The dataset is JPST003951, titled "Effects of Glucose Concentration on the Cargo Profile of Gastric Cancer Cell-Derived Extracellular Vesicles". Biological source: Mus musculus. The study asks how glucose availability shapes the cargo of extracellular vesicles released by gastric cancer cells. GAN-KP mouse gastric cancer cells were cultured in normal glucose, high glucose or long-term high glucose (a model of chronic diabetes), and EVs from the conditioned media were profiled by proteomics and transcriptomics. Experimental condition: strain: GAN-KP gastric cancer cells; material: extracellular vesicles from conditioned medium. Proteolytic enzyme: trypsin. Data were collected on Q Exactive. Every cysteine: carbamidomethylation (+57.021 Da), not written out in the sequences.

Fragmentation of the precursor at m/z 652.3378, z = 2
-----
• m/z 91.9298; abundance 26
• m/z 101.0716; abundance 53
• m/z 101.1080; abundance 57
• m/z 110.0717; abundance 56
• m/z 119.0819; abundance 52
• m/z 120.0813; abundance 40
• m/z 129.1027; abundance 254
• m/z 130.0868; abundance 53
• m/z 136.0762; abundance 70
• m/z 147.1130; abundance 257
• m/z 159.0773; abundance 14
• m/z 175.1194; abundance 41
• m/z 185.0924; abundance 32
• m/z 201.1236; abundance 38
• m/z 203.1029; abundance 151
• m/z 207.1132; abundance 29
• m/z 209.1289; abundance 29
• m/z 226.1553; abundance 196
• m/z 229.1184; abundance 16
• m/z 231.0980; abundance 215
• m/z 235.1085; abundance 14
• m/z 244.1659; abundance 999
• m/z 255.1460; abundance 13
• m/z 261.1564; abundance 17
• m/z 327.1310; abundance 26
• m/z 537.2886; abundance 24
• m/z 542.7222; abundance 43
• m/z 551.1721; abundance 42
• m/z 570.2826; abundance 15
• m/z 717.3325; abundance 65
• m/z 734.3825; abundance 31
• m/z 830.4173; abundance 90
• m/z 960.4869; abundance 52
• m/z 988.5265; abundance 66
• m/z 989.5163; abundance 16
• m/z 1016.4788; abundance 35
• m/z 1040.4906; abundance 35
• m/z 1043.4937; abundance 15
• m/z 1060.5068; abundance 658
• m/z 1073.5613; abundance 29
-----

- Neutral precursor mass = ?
  First m/z − 1.00728, then × 2: 1302.661 Da.

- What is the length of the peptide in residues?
  11 residues.

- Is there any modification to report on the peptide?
  None to report.

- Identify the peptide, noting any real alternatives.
  TEISFRPNDPK, probability 99%

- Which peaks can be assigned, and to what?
  Imm-K at 101.1080, Imm-F at 120.0813, y1-H2O at 129.1027, y1-NH3 at 130.0868, y1 at 147.1130, int. IS at 201.1236, a2 at 203.1029, int. SF-CO at 207.1132, y2-H2O at 226.1553, b2 at 231.0980, int. SF at 235.1085, y2 at 244.1659, int. PND at 327.1310, y9^2 at 537.2886, y5 at 570.2826, b6 at 734.3825, y8 at 960.4869, b9-NH3 at 1043.4937, b9 at 1060.5068, y9 at 1073.5613

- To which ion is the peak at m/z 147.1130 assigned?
  Identity of m/z 147.1130: y1 - the last residue (K), charge 1+.

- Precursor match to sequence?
  From the calculated m/z, 652.3357, an error of +3.2 ppm follows.